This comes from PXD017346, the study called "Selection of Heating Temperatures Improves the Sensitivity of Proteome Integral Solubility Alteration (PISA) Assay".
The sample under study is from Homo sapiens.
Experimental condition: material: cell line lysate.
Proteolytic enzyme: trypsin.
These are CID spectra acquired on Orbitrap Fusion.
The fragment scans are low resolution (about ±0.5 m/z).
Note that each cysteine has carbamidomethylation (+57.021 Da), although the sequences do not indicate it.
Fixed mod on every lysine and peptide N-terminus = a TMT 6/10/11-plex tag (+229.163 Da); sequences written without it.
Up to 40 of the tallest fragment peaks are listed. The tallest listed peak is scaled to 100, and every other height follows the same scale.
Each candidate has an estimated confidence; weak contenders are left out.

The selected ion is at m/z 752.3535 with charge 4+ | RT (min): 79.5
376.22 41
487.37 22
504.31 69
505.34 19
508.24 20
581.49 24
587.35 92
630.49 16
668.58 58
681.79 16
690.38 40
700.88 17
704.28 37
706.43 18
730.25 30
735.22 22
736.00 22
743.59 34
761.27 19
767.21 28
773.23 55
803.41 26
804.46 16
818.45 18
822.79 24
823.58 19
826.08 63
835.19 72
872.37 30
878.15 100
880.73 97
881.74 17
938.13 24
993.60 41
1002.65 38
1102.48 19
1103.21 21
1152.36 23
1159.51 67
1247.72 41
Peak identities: y1 (376.22); y2-NH3 (487.37); y2 (504.31); y2 isotope (505.34); b2 (508.24); y3 (690.38); y9 2+ (700.88); b4 (704.28); b5 (803.41); b5 isotope (804.46); y5 (818.45); y11-H2O 2+ (822.79); y12 2+ (880.73); y13 2+ (938.13); y14 2+ (1002.65); y16 2+ or y7-NH3 (1102.48); y17 2+ (1152.36); b9 (1247.72)
Suggested sequence: DYPVVSIEDPFDQDDWGAWQK and a calcium ion in place of two protons (+37.947 Da), position not fixed by the fragments
Reliability: highly likely
Competing matches: none close
Precursor neutral mass: 3005.385 Da